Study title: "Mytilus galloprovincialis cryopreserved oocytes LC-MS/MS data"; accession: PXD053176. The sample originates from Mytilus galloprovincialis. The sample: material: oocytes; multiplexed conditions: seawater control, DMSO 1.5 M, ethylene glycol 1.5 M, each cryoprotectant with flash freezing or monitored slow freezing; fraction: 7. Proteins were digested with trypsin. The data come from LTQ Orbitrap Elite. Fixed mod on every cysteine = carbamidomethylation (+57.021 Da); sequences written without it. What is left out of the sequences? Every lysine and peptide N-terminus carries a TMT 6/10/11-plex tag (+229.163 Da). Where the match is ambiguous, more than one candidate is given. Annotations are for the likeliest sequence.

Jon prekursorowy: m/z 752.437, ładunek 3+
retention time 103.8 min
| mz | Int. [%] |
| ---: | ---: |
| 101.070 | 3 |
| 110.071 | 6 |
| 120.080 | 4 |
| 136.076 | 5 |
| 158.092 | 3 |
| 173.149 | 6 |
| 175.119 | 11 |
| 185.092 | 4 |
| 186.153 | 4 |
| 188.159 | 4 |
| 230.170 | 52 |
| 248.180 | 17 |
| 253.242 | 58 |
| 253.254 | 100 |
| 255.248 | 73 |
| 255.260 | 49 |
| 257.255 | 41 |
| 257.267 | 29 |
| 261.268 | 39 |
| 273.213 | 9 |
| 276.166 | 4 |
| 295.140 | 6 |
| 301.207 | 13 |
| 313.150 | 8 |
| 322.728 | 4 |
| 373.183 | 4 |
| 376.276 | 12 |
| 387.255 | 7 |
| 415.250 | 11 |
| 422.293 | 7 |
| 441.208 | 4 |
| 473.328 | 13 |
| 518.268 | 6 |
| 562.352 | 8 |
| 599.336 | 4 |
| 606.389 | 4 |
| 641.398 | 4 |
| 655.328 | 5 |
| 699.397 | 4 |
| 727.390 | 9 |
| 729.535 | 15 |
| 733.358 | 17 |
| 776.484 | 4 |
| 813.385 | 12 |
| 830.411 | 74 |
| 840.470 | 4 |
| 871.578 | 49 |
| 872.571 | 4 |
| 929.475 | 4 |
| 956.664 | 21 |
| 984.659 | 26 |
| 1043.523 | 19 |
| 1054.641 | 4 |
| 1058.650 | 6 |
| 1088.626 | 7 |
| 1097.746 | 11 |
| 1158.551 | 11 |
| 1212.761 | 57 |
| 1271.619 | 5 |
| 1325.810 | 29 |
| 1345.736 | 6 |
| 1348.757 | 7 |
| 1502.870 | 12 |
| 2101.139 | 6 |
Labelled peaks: 175.12 -> y1, 276.17 -> y2, 518.27 -> y4, 733.36 -> y6, 830.41 -> y7, 929.48 -> y8, 1043.52 -> y9, 1158.55 -> y10, 322.73 -> b2²⁺, 871.58 -> b4, 984.66 -> b5, 1097.75 -> b6, 1212.76 -> b7, 158.09 -> y1-NH3, 373.18 -> y3-NH3, 813.39 -> y7-NH3, 729.54 -> a3, 956.66 -> a5, 295.14 -> internal-PSQ-H2O, 313.15 -> internal-PSQ, 441.21 -> internal-PSQQ, 101.07 -> immonium Q, 230.17 -> tag ion
Rank 1: KGINLLDNVPSQQNTR (confidence 0.99)
Modified residues: only the fixed ones; Explained intensity: 40%; Backbone bonds with an ion: 11 of 15; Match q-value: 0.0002; Precursor neutral mass: 2254.289 Da